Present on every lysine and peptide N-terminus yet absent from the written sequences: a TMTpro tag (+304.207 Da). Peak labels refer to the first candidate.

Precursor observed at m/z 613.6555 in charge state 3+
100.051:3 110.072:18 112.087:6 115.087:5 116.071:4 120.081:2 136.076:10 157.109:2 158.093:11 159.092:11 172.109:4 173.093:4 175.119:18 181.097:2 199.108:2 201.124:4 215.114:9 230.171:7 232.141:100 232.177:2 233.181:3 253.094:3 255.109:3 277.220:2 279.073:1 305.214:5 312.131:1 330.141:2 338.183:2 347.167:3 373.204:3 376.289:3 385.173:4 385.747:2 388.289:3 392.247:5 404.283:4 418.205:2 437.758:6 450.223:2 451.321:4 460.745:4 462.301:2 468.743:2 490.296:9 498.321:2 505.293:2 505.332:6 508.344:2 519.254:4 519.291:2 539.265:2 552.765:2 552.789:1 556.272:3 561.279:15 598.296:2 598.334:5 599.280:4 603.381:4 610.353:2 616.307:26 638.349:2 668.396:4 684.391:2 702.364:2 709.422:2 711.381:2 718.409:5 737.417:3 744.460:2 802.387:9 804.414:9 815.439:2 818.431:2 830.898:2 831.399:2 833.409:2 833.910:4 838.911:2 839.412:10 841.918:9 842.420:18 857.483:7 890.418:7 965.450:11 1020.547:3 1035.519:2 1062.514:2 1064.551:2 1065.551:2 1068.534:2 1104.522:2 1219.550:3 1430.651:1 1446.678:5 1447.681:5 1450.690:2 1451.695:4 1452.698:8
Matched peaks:
- y(1) +R, 175.119
- y(2) +G, 232.141
- y(3) +D, 347.167
- y(4) +A, 418.205
- y(5) +T, 519.254
- y(6) +P, 616.307
- y(7) +W, 802.387
- y(8) +Y, 965.450
- y(9)++ +R, 561.279
- b(3) +GGA, 490.296
- b(4) +I, 603.381
- b(5) +D, 718.409
- b(6)++ +R, 437.758
- b(7)++ +Y, 519.291
- b(10)++ +WPT, 711.381
- b(12)++ +AD, 804.414
- y(1)-H2O, 157.109
- y(1)-NH3, 158.093
- y(2)-NH3, 215.114
- y(3)-NH3, 330.141
- y(6)-H2O, 598.296
- y(6)-NH3, 599.280
- y(9)-NH3, 1104.522
- y(9)-NH3++, 552.765
- y(10)-NH3, 1219.550
- b(6)-NH3, 857.483
- b(7)-NH3, 1020.547
- a(3), 462.301
- internal-TA, 173.093
- internal-PT-H2O, 181.097
- internal-PT, 199.108
- internal-PTAD, 385.173
- immonium R-NH3, 112.087
- immonium Y, 136.076
- immonium W, 159.092
- tag ion, 305.214
What it could be:
1) GGAIDRYWPTADGR (0.99)
Theoretical neutral mass: 1837.9396 Da; Mass error: +2.8 ppm; Share of listed intensity explained: 58%; Protein match: Spermine synthase (Sms, P97355); Position in protein: 117-130; Taxon: Mus musculus; Precursor neutral mass: 1837.945 Da

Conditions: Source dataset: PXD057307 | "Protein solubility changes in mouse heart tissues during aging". This one is from Mus musculus. Recorded for this sample: material: heart tissue; fraction: 40. Protease for the digest: trypsin. MS/MS on Q Exactive HF, fragmentation by HCD.